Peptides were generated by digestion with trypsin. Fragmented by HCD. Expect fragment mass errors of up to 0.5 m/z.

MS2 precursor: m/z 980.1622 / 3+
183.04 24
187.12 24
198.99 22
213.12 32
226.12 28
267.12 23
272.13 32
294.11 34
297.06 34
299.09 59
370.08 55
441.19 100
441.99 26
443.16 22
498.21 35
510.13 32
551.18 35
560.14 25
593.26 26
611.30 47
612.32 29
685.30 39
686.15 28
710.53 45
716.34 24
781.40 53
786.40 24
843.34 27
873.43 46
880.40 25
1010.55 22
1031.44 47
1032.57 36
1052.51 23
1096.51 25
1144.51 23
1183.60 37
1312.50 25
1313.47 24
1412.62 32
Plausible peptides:
* (carb)-TGPAASTLSDGAAAEALVESSEVAVIGFFK 40%
Measured neutral mass: 2937.465 Da
Labelled peaks:
| m/z | ion |
|---|---|
| 294.11 | y2 |
| 498.21 | y4 |
| 611.30 | y5 |
| 710.53 | y6 |
| 781.40 | y7 |
| 880.40 | y8 |
| 1096.51 | y10 |
| 1183.60 | y11 |
| 1312.50 | y12 |
| 299.09 | b3 |
| 370.08 | b4 |
| 593.26 | y5-H2O |
| 441.19 | y3 or b5 |
| 1313.47 | y12 iso1 |